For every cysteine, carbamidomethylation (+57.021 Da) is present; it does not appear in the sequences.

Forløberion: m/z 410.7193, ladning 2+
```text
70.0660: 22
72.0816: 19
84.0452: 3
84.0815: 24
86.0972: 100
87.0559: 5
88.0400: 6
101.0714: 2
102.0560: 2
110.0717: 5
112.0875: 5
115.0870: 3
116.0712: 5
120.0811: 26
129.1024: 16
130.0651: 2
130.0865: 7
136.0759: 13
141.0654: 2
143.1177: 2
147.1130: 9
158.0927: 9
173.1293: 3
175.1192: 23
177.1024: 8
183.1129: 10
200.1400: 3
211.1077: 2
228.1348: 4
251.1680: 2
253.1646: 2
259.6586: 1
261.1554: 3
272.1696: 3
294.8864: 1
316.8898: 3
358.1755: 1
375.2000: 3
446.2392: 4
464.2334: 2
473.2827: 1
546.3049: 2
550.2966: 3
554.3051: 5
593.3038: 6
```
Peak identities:
| m/z | ion |
|---|---|
| 147.11 | y1 +K |
| 261.16 | y2 +N |
| 593.30 | y5 +FAN |
| 228.13 | b2 +LN |
| 375.20 | b3 +F |
| 446.24 | b4 +A |
| 129.10 | y1-H2O |
| 130.09 | y1-NH3 |
| 211.11 | b2-NH3 |
| 358.18 | b3-NH3 |
| 200.14 | a2 |
| 84.08 | K-NH3 immonium |
| 86.10 | L/I immonium |
| 87.06 | N immonium |
| 120.08 | F immonium |
Candidate: LNFANNK, probability 0.99
Mods: none
Theoretical neutral mass: 819.4239 Da
Mass error: +0.2 ppm
Intensity explained: 56%
Backbone bonds with an ion: 5 of 6
Protein's organism: Arabidopsis thaliana
Stretches of unproven order: L1-N2

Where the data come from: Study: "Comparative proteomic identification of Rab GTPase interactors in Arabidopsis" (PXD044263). Taxonomy: Arabidopsis thaliana. The sample: strain: Col-0; material: roots; treatment: naphthyl acetic acid; dose: 5 µM; time: 3 days after treatment (17 days growth); medium: 0.3x Murashige and Skoog, 1% sucrose, liquid; extract: anti-GFP co-immunoprecipitation of crosslinked microsomes. The digestion used trypsin. For these measurements the instrument was Q Exactive.